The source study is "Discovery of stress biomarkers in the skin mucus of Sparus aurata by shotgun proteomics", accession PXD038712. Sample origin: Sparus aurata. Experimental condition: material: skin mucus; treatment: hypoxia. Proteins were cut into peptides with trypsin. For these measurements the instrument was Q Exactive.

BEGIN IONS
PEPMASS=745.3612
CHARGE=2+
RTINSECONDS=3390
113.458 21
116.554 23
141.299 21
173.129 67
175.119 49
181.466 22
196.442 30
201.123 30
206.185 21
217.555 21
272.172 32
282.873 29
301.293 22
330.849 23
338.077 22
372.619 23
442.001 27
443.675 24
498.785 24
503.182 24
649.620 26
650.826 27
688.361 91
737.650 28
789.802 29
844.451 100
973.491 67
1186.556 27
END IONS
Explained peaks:
173.129 a2
175.119 y1
201.123 b2
688.361 y6
844.451 y8
973.491 y9
1186.556 b12
Peptide call: SLDSNEGVALAEER
Confidence: 0.90
Mods: none
Chemical formula: C60H100N18O26
Calculated monoisotopic mass: 1488.7056 Da
Precursor error: +1.5 ppm
Measured neutral mass: 1488.708 Da